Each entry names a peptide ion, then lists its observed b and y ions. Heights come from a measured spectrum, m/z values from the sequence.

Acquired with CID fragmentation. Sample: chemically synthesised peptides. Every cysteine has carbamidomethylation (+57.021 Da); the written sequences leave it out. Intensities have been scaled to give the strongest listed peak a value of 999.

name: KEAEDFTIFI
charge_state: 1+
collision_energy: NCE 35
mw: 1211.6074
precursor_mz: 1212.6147
msms:
  1084.520: 6  # y9
  1081.520: 664  # b9
  955.477: 4  # y8
  934.452: 999  # b8
  884.440: 2  # y7
  821.368: 136  # b7
  755.397: 1  # y6
  720.320: 134  # b6
  640.370: 3  # y5
  573.251: 97  # b5
  493.302: 5  # y4
  458.225: 27  # b4
  392.254: 3  # y3

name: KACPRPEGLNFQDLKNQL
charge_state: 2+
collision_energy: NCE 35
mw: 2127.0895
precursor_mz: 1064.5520
msms:
  1768.934: 21  # y15
  1754.901: 65  # b15
  1671.881: 7  # y14
  1626.806: 53  # b14
  1515.780: 35  # y13
  1513.722: 236  # b13
  1418.727: 15  # y12
  1398.695: 75  # b12
  1289.685: 115  # y11
  1270.636: 18  # b11
  1232.663: 17  # y10
  1123.568: 33  # b10
  1119.579: 25  # y9
  1009.525: 40  # b9
  1005.536: 70  # y8
  1000.505: 519  # y17²⁺
  999.005: 999  # b17²⁺
  964.986: 128  # y16²⁺
  934.975: 204  # b16²⁺
  896.441: 70  # b8
  884.971: 92  # y15²⁺
  877.954: 183  # b15²⁺
  858.468: 22  # y7
  839.419: 128  # b7
  836.444: 71  # y14²⁺
  813.906: 163  # b14²⁺
  758.394: 68  # y13²⁺
  757.364: 262  # b13²⁺
  730.409: 60  # y6
  710.377: 35  # b6
  699.851: 29  # b12²⁺
  645.346: 25  # y11²⁺
  615.382: 148  # y5
  613.324: 60  # b5
  562.287: 9  # b10²⁺
  560.293: 21  # y9²⁺
  505.266: 5  # b9²⁺
  502.298: 53  # y4
  457.223: 41  # b4
  374.203: 9  # y3
  360.170: 17  # b3

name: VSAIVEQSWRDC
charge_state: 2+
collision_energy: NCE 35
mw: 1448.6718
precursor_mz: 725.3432
msms:
  1350.611: 8  # y11
  1271.638: 242  # b11
  1263.579: 34  # y10
  1192.542: 76  # y9
  1156.611: 999  # b10
  1079.458: 537  # y8
  1000.510: 232  # b9
  980.389: 722  # y7
  851.346: 383  # y6
  814.430: 173  # b8
  727.398: 2  # b7
  675.809: 37  # y11²⁺
  636.323: 649  # b11²⁺
  636.256: 649  # y4
  632.293: 130  # y10²⁺
  599.340: 138  # b6
  596.774: 65  # y9²⁺
  578.809: 91  # b10²⁺
  540.232: 25  # y8²⁺
  490.698: 10  # y7²⁺
  470.297: 178  # b5
  450.177: 599  # y3
  426.177: 15  # y6²⁺
  371.229: 212  # b4
  294.075: 359  # y2
  258.145: 46  # b3

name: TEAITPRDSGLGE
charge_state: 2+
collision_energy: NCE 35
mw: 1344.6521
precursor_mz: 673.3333
msms:
  1244.612: 1  # y12
  1198.606: 18  # b12
  1141.585: 110  # b11
  1115.569: 274  # y11
  1044.532: 185  # y10
  1028.501: 41  # b10
  971.479: 26  # b9
  931.448: 999  # y9
  884.447: 22  # b8
  830.400: 856  # y8
  769.420: 16  # b7
  733.348: 21  # y7
  622.810: 15  # y12²⁺
  613.319: 8  # b6
  599.807: 137  # b12²⁺
  577.246: 13  # y6
  571.296: 103  # b11²⁺
  558.288: 213  # y11²⁺
  522.770: 16  # y10²⁺
  516.266: 185  # b5
  514.754: 46  # b10²⁺
  486.243: 1  # b9²⁺
  466.228: 29  # y9²⁺
  462.219: 24  # y5
  415.219: 192  # b4
  385.214: 46  # b7²⁺
  375.187: 7  # y4
  367.177: 8  # y7²⁺
  318.166: 7  # y3
  302.135: 315  # b3
  231.098: 174  # b2
  205.082: 23  # y2

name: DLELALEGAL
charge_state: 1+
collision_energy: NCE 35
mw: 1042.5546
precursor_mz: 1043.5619
msms:
  928.535: 4  # y9
  912.467: 999  # b9
  841.430: 141  # b8
  815.451: 7  # y8
  784.409: 166  # b7
  686.408: 13  # y7
  655.366: 82  # b6
  573.324: 11  # y6
  542.282: 99  # b5
  502.287: 19  # y5
  471.245: 27  # b4
  389.203: 4  # y4
  358.161: 6  # b3

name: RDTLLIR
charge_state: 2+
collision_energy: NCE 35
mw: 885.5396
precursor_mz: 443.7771
msms:
  730.446: 361  # y6
  712.435: 999  # b6
  615.419: 659  # y5
  599.351: 945  # b5
  514.371: 117  # y4
  486.267: 192  # b4
  401.287: 104  # y3
  373.183: 31  # b3
  356.721: 23  # b6²⁺
  308.213: 1  # y5²⁺
  300.179: 7  # b5²⁺
  288.203: 71  # y2
  272.135: 312  # b2
  257.689: 2  # y4²⁺
  243.637: 3  # b4²⁺
  175.119: 821  # y1

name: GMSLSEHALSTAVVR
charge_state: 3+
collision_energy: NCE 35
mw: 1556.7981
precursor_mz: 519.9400
msms:
  1114.520: 2  # b11
  1013.472: 12  # b10
  953.553: 1  # y9
  926.440: 45  # b9
  816.494: 10  # y8
  813.356: 28  # b8
  750.896: 8  # y14²⁺
  745.457: 15  # y7
  742.319: 3  # b7
  692.350: 42  # b14²⁺
  685.375: 999  # y13²⁺
  642.816: 59  # b13²⁺
  641.859: 132  # y12²⁺
  632.373: 337  # y6
  593.282: 272  # b12²⁺
  585.317: 229  # y11²⁺
  557.763: 43  # b11²⁺
  545.341: 94  # y5
  541.801: 34  # y10²⁺
  477.280: 80  # y9²⁺
  476.217: 44  # b5
  463.724: 211  # b9²⁺
  444.293: 167  # y4
  407.182: 16  # b8²⁺
  389.185: 33  # b4
  373.256: 336  # y3
  373.232: 336  # y7²⁺
  316.690: 62  # y6²⁺
  276.101: 39  # b3
  274.187: 35  # y2
  273.174: 37  # y5²⁺
  189.069: 68  # b2
  187.132: 7  # y3²⁺
  175.119: 19  # y1